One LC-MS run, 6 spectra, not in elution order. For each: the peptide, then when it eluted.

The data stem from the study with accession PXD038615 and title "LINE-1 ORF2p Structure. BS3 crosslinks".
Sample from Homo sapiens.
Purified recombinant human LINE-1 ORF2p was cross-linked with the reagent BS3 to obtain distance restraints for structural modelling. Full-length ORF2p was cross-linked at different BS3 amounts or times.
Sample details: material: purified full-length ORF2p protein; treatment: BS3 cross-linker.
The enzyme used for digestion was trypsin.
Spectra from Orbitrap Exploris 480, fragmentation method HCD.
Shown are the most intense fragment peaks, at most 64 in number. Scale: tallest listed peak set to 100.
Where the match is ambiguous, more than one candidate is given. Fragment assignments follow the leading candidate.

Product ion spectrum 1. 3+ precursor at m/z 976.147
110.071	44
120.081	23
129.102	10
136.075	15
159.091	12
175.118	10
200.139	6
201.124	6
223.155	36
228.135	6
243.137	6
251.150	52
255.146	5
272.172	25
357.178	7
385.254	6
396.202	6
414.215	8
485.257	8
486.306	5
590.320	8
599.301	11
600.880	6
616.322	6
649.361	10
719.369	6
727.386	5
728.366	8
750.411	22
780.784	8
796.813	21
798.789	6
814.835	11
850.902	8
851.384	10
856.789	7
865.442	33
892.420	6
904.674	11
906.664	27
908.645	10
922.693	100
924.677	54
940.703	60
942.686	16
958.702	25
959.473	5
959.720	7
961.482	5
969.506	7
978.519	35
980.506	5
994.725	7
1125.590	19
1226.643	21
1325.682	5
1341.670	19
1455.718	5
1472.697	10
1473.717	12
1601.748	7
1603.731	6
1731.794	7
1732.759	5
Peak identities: 175.118 [y1+], 272.172 [y2+], 385.254 [y3+], 486.306 [y4+], 649.361 [y5+], 750.411 [y6+], 865.442 [y7+], 978.519 [y8+], 1125.590 [y9+], 1226.643 [y10+], 1341.670 [y11+], 1472.697 [y12+], 1601.748 [y13+], 251.150 [b2+], 414.215 [b3+], 485.257 [b4+], 599.301 [b5+], 727.386 [b6+], 969.506 [b8+], 1325.682 [b11+], 850.902 [b14++], 255.146 [y2-NH3+], 961.482 [y8-NH3+], 396.202 [b3-H2O+], 590.320 [b10-NH3++], 892.420 [b15-H2O++], 223.155 [a2+], 200.139 [internal NL-CO], 228.135 [internal NL], 357.178 [internal LEN], 110.071 [imm H], 120.081 [imm F], 136.075 [imm Y]
Call: HLYANKLENLEEMDTFLDTYTLPR
Assignment confidence: firm, 99%
Close rivals: none found
Recorded at 35.7 min

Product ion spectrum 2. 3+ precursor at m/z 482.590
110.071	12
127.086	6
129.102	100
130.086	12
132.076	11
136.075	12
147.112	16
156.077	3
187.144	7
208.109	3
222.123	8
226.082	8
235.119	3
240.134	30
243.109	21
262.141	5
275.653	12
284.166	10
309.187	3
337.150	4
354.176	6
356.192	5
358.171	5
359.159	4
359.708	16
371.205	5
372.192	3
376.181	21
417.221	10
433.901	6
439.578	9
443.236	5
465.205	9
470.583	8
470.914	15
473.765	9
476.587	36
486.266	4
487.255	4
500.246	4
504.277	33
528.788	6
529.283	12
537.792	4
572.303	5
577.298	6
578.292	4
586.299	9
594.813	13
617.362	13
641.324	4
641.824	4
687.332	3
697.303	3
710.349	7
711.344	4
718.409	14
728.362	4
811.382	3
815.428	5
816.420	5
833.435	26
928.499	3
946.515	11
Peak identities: 147.112 [y1+], 262.141 [y2+], 376.181 [y3+], 504.277 [y4+], 617.362 [y5+], 309.187 [y5++], 718.409 [y6+], 359.708 [y6++], 833.435 [y7+], 417.221 [y7++], 946.515 [y8+], 473.765 [y8++], 537.792 [y9++], 594.813 [y10++], 439.578 [y11+++], 500.246 [b4+], 728.362 [b6+], 129.102 [y1-H2O+], 130.086 [y1-NH3+], 358.171 [y3-H2O+], 359.159 [y3-NH3+], 486.266 [y4-H2O+], 487.255 [y4-NH3+], 815.428 [y7-H2O+], 528.788 [y9-H2O++], 529.283 [y9-NH3++], 586.299 [y10-NH3++], 240.134 [b2-H2O+], 354.176 [b3-H2O+], 710.349 [b6-H2O+], 641.324 [b11-H2O++], 476.587 [precursor-H2O+++], 243.109 [internal NQ], 356.192 [internal NQI], 371.205 [internal KNQ], 641.824 [b11-H2O++ isotope]
Call: EKNQIDTIKNDK
Assignment confidence: firm, 99%
Close rivals: none found
Recorded at 15.1 min

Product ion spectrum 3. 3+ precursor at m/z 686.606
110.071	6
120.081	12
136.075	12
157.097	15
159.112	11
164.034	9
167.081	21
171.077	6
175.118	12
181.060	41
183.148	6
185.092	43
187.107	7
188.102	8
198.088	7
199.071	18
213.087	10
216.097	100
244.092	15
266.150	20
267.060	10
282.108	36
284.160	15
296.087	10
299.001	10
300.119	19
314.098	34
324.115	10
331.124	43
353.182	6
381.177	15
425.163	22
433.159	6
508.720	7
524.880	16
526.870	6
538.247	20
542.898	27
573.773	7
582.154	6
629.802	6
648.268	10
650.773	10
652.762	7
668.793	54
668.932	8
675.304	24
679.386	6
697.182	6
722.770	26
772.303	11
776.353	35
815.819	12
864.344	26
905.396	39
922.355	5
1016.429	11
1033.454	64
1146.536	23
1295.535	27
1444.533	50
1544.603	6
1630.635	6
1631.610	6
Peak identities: 175.118 [y1+], 324.115 [y2+], 425.163 [y3+], 213.087 [y3++], 538.247 [y4+], 675.304 [y5+], 776.353 [y6+], 905.396 [y7+], 1033.454 [y8+], 1146.536 [y9+], 573.773 [y9++], 1295.535 [y10+], 648.268 [y10++], 1444.533 [y11+], 722.770 [y11++], 772.303 [y12++], 1630.635 [y13+], 815.819 [y13++], 864.344 [y14++], 216.097 [b2+], 331.124 [b3+], 1016.429 [y8-NH3+], 508.720 [y8-NH3++], 198.088 [b2-H2O+], 199.071 [b2-NH3+], 314.098 [b3-NH3+], 188.102 [a2+], 157.097 [internal PS-CO], 159.112 [internal SV-CO], 167.081 [internal PS-H2O], 185.092 [internal PS], 187.107 [internal SV], 244.092 [internal QD], 266.150 [internal PSV-H2O], 282.108 [internal DPS-H2O], 284.160 [internal PSV], 299.001 [internal C(+45.99)C(+45.99)], 300.119 [internal DPS], 433.159 [internal PSVC(+45.99)], 582.154 [internal PSVC(+45.99)C(+45.99)], 110.071 [imm H]
Call: SQDPSVC(+45.99)C(+45.99)IQETHLTC(+45.99)R
Assignment confidence: firm, 99%
Close rivals: none found
Recorded at 30.8 min

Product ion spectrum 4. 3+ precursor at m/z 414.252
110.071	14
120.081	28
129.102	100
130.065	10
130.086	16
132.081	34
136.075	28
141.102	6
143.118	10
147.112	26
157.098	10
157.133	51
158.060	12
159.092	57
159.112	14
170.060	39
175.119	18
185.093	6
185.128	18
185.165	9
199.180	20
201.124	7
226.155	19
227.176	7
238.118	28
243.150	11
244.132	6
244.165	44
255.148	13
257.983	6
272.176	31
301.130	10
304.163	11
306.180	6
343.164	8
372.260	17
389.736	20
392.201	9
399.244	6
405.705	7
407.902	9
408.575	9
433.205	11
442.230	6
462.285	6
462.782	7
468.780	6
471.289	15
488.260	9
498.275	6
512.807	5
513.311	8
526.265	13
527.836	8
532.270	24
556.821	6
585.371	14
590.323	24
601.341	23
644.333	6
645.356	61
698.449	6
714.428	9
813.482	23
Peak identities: 147.112 [y1+], 244.165 [y2+], 372.260 [y3+], 585.371 [y5+], 698.449 [y6+], 813.482 [y7+], 471.289 [y8++], 527.836 [y9++], 129.102 [y1-H2O+], 130.086 [y1-NH3+], 226.155 [y2-H2O+], 462.285 [y8-H2O++], 462.782 [y8-NH3++], 526.265 [b4-NH3+], 272.176 [a2+], 408.575 [precursor-NH3+++], 442.230 [internal DLNV], 159.092 [imm W]
Call: WIKDLNVKPK
Assignment confidence: firm, 99%
Close rivals: none found
Recorded at 20.6 min

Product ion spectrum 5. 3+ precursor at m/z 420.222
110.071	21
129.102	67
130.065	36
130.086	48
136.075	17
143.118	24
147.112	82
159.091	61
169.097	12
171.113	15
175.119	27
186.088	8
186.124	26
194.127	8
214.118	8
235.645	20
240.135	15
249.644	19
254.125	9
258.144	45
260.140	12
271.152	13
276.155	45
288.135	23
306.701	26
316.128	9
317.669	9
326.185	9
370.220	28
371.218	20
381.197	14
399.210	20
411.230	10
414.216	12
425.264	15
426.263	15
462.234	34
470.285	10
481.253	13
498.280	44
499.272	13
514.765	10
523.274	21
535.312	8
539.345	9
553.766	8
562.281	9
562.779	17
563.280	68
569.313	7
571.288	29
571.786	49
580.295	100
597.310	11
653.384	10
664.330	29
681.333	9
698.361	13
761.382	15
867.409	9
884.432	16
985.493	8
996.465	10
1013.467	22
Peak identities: 147.112 [y1+], 276.155 [y2+], 462.234 [y3+], 563.280 [y4+], 664.330 [y5+], 761.382 [y6+], 381.197 [y6++], 523.274 [y8++], 580.295 [y9++], 214.118 [b2+], 370.220 [b3+], 498.280 [b4+], 249.644 [b4++], 129.102 [y1-H2O+], 130.086 [y1-NH3+], 258.144 [y2-H2O+], 514.765 [y8-NH3++], 571.288 [y9-H2O++], 571.786 [y9-NH3++], 481.253 [b4-NH3+], 186.124 [a2+], 470.285 [a4+], 414.216 [precursor-H2O+++], 260.140 [internal TW-CO], 271.152 [internal NR], 288.135 [internal TW], 316.128 [internal WE], 399.210 [internal NRQ], 159.091 [imm W]
Call: VNRQPTTWEK
Assignment confidence: firm, 99%
Close rivals: none found
Recorded at 17.3 min

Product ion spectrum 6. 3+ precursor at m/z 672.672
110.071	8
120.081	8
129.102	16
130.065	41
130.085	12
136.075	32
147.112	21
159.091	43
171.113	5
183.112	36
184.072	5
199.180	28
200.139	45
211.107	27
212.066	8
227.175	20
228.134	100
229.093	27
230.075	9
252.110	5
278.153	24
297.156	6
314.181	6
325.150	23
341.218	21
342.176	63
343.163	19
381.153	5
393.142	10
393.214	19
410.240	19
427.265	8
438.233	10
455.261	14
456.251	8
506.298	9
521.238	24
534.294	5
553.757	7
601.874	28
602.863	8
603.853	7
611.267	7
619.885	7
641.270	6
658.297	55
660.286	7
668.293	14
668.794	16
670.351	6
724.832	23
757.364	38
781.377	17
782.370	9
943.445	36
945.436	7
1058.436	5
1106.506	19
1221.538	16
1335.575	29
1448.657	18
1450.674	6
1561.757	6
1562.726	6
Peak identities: 147.112 [y1+], 278.153 [y2+], 521.238 [y4+], 658.297 [y5+], 757.364 [y6+], 943.445 [y7+], 1106.506 [y8+], 553.757 [y8++], 1221.538 [y9+], 611.267 [y9++], 1335.575 [y10+], 668.293 [y10++], 1448.657 [y11+], 724.832 [y11++], 1561.757 [y12+], 781.377 [y12++], 228.134 [b2+], 342.176 [b3+], 455.261 [b4+], 129.102 [y1-H2O+], 130.085 [y1-NH3+], 641.270 [y5-NH3+], 211.107 [b2-NH3+], 325.150 [b3-NH3+], 438.233 [b4-NH3+], 200.139 [a2+], 314.181 [a3+], 427.265 [a4+], 199.180 [internal LL-CO], 227.175 [internal LL], 229.093 [internal NN], 230.075 [internal ND], 252.110 [internal HN], 341.218 [internal NLL], 343.163 [internal LND], 381.153 [internal HNE], 393.142 [internal NDY], 110.071 [imm H], 136.075 [imm Y], 159.091 [imm W], 668.794 [y10++ isotope]
Call: LNNLLLNDYWVHNEMK
Assignment confidence: firm, 99%
Close rivals: none found
Recorded at 31.9 min